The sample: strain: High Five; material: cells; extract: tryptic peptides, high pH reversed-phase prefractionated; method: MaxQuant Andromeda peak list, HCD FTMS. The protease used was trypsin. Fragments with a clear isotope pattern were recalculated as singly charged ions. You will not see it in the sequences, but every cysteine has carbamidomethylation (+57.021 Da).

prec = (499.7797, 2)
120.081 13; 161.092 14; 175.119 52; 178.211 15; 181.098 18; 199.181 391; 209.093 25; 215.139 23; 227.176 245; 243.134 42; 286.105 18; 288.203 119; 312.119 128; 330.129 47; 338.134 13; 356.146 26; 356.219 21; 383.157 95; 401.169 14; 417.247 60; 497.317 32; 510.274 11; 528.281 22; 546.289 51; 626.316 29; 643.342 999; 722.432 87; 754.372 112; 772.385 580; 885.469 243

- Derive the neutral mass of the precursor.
  997.545 Da. Working: subtract the proton mass 1.00728 from the m/z, then multiply by 2.

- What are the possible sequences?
  ILEPEEIR
How sure: near certain
Next best: none close

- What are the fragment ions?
  y5 643.342; y6 772.385; a2 199.181; b2 227.176; y7 885.469; y2 288.203; y6-H2O 754.372; y3 417.247; y1 175.119; y4 546.289; internal LE 243.134; y5-NH3 626.316; internal EPE 356.146; internal LE-CO 215.139; y4-H2O 528.281; b3 356.219; internal EPE-H2O 338.134

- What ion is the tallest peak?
  The peak at m/z 643.342 is the ion y5, which here means the last 5 residues (PEEIR), charge 1+.

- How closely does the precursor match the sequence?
  Theoretical m/z 499.7795; mass error +0.4 ppm.

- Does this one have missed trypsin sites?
  Missed cleavages: none.

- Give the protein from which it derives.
  3-phosphoinositide-dependent protein kinase 1 (LOC118272397, A0A2H1X0M6, Spodoptera frugiperda), residues 262 to 269 (shared; other genes: 1).